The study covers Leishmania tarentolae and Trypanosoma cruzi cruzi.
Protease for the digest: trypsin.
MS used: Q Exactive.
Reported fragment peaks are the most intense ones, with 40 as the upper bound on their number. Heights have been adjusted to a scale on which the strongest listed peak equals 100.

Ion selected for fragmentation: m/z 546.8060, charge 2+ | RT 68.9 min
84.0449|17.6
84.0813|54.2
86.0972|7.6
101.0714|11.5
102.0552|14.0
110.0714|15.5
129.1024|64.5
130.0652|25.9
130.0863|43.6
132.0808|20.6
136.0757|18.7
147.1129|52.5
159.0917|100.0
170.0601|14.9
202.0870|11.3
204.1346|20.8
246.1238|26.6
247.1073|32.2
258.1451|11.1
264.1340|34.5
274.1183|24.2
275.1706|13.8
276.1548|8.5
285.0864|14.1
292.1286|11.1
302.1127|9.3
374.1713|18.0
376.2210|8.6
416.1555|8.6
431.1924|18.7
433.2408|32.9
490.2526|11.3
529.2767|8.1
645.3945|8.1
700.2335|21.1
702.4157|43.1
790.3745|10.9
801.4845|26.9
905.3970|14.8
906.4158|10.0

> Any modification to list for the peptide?
Modifications to report: none.

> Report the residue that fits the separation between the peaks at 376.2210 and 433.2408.
A residue mass of 57.0215, that of glycine (G), matches the observed gap of 57.0198.

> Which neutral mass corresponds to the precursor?
It is 1091.597 Da, since (m/z − 1.00728) × 2 gives that value.

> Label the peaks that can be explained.
147.1129 is y1, 204.1346 is y2, 275.1706 is y3, 376.2210 is y4, 433.2408 is y5, 645.3945 is y7, 702.4157 is y8, 801.4845 is y9, 292.1286 is b2, 129.1024 is y1-H2O, 130.0863 is y1-NH3, 258.1451 is y3-NH3, 274.1183 is b2-H2O, 374.1713 is b3-NH3, 431.1924 is b4-NH3, 529.2767 is b5-H2O, 101.0714 is a1, 264.1340 is a2, 84.0449 is imm Q-NH3, 84.0813 is imm K-NH3, 86.0972 is imm L/I, 136.0757 is imm Y

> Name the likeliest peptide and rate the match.
QYVGVLGTAGK [high, 99%]